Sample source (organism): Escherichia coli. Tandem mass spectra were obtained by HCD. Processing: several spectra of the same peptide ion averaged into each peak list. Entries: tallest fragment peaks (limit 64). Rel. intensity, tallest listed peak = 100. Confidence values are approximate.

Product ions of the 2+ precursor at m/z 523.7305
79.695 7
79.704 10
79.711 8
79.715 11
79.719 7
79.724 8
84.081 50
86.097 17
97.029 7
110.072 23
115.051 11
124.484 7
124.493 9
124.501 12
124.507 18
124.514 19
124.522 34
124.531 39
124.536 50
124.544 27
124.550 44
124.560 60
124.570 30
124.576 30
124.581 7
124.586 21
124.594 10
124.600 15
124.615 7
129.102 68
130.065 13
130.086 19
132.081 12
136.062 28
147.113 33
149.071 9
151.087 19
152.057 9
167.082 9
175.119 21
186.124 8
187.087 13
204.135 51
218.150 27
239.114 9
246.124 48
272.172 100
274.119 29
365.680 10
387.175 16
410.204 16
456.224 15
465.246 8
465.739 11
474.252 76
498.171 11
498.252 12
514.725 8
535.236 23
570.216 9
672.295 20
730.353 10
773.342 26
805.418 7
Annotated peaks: y1 +K 147.113; y2 +G 204.135; y5 +SED 535.236; y6 +H 672.295; y7 +T 773.342; y7++ 387.175; b2 +SW 274.119; y1-H2O 129.102; y1-NH3 130.086; y2-H2O 186.124; a2 246.124; precursor-H2O++ 514.725; immonium K-NH3 84.081; immonium H 110.072
Sequences that fit:
- SWTHSEDGK | confident
Elemental formula: C44H63N13O17
Monoisotopic mass: 1045.4465 Da
Cleavages seen: 5 of 8
Protein: Nickel-binding periplasmic protein (nikA, P33590)
Residues: 75-83
Organism: Escherichia coli
Order not fixed by the main ion series: S1-W2, S5-D7